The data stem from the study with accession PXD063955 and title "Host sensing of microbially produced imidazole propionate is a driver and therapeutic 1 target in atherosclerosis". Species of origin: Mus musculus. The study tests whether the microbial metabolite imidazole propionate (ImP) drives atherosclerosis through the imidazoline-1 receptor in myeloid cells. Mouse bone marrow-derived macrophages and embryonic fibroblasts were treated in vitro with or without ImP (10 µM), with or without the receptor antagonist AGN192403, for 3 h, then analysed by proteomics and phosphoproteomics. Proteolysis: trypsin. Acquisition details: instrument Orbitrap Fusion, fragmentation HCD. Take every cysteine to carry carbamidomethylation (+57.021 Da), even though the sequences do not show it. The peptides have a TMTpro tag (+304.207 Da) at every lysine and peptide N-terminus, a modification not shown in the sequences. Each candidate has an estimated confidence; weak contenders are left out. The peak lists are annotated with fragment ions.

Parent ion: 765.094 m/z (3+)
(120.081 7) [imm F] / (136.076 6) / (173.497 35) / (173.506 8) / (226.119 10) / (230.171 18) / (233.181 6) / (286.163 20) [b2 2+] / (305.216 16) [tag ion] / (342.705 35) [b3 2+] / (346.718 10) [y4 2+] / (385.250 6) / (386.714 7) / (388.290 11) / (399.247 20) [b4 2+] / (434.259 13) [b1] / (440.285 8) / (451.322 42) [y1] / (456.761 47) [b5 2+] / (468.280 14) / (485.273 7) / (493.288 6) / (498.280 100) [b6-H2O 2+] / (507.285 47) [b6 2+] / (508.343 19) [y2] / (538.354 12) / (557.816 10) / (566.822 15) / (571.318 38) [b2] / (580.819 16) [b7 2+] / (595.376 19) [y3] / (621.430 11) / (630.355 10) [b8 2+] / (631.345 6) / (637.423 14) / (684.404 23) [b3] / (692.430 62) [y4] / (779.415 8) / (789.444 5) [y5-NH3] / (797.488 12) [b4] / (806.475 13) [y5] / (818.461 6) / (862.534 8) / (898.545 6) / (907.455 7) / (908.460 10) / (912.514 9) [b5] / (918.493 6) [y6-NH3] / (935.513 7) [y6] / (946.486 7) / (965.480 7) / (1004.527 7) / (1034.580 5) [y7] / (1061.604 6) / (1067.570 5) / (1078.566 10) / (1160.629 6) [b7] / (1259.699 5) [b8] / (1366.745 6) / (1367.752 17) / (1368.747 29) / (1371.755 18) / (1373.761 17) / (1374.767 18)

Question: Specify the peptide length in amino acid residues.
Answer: A total of 15 residues.

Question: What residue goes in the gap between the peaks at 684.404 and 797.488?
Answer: Spacing 113.084 -> leucine or isoleucine (L/I), residue mass 113.084.

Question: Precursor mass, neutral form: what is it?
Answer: The expression (m/z − 1.00728) × 3 evaluates to 2292.260 Da.

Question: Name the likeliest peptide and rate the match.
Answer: EHIIDTFVVENPSGK [high, 99%]

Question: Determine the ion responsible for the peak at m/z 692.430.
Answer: m/z 692.430 is due to y4, that is, the last 4 residues (PSGK), charge 1+.

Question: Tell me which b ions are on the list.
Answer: b1, b2, b3, b4, b5, b6, b7 and b8.

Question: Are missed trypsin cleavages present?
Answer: Missed sites: 0.

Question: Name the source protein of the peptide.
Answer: Glycylpeptide N-tetradecanoyltransferase 2 (Nmt2, O70311), residues 412 to 426.